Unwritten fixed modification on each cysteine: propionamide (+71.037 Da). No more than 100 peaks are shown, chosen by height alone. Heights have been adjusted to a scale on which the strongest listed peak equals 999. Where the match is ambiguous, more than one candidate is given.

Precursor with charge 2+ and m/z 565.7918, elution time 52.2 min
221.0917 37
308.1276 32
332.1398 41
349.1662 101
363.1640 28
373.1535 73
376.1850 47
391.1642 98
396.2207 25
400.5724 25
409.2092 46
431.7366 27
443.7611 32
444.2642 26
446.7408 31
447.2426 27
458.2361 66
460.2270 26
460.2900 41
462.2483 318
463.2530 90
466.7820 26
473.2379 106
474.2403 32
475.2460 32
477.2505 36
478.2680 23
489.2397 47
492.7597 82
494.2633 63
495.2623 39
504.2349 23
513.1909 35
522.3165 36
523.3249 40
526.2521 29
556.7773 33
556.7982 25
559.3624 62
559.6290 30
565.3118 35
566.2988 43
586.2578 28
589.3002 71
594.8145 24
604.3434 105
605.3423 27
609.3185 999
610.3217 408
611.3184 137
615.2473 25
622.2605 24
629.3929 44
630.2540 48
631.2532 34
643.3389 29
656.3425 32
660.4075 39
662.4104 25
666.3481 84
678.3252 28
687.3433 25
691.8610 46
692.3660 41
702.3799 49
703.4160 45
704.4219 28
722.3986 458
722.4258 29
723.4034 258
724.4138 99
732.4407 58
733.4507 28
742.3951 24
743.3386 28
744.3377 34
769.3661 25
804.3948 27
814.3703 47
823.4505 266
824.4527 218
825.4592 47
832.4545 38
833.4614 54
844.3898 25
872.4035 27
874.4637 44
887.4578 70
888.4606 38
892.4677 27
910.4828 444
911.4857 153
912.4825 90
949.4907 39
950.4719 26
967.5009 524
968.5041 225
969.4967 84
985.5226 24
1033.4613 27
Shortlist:
1. YGSTLFLCR, very strong, 99%
Formula: C51H79N13O14S
Monoisotopic mass: 1129.5590 Da
Precursor mass error: +8.9 ppm
Explained intensity: 61%
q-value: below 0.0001
Source protein: Fatty acid synthase (FASN, P49327)
Location: 1396-1404
Taxon: Homo sapiens
Measured neutral mass: 1129.569 Da
Termini: one end was not made by the enzyme
Residues the ladder does not order: C8-R9
What each peak is: y2 +CR (349.1662), y3 +L (462.2483), y4 +F (609.3185), y5 +L (722.3986), y6 +T (823.4505), y7 +S (910.4828), y8 +G (967.5009), b2 +YG (221.0917), b3 +S (308.1276), y2-NH3 (332.1398), y7-H2O (892.4677), y7-H2O 2+ (446.7408), y8-H2O (949.4907), y8-NH3 (950.4719), b4-H2O (391.1642), prec-H2O 2+ (556.7773), y7-H2O 2+ 13C (447.2426), y3 13C (463.2530), y4 13C (610.3217), y5 13C (723.4034), y6 13C (824.4527), y6 13C2 (825.4592), y7 13C (911.4857), y7 13C2 (912.4825), y8 13C (968.5041)

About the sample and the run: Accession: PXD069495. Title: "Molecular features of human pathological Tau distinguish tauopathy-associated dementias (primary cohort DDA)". The sample analysed here came from Homo sapiens. The peptides come from proteins digested with trypsin. The spectra were recorded on timsTOF Pro.